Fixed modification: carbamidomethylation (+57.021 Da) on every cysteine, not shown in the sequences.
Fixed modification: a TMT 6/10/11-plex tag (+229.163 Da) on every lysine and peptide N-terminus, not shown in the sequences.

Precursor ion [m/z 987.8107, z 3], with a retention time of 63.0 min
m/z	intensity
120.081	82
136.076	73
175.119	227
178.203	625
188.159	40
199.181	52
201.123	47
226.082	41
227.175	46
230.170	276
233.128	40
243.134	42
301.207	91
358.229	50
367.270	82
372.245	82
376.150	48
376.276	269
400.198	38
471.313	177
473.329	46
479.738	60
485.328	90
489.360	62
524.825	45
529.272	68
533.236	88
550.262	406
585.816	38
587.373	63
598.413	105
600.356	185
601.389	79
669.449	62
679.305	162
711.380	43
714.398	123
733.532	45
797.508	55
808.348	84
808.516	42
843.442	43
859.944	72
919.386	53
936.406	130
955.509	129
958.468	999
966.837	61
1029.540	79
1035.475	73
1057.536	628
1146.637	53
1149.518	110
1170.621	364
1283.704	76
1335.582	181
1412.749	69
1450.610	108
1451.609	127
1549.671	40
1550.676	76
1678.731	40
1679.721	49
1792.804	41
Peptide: AGLENEDVIIEVN[Deamidated]GENVQEEPYDR (prob. 0.90)
Modifications: deamidation on N13 | Bond coverage: 20 of 23
Fragment ions: {"136.076": "immonium Y", "175.119": "y1", "199.181": "internal II-CO", "227.175": "internal II", "230.170": "intact tag", "243.134": "internal LE", "301.207": "b1", "358.229": "b2", "376.150": "internal PYD", "471.313": "b3", "533.236": "y4-NH3", "550.262": "y4", "600.356": "b4", "679.305": "y5", "714.398": "b5", "808.348": "y6", "843.442": "b6", "919.386": "y7-NH3", "936.406": "y7", "958.468": "b7", "1029.540": "a8", "1035.475": "y8", "1057.536": "b8", "1149.518": "y9", "1170.621": "b9", "1283.704": "b10", "1335.582": "y11", "1412.749": "b11", "1450.610": "y12", "1451.609": "y12+i", "1549.671": "y13", "1678.731": "y14", "1679.721": "y14+i"}

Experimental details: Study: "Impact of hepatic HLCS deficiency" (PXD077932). Source organism: Mus musculus. Recorded for this sample: run type: fraction series; material: liver; genotype: Hlcs floxed; time: 24 h fasted; tmt mix: eGFP-injected control and iCre-injected Hlcs liver knockout; fraction: 13. The peptides come from proteins digested with trypsin. MS/MS on Orbitrap Fusion Lumos, fragmentation by HCD.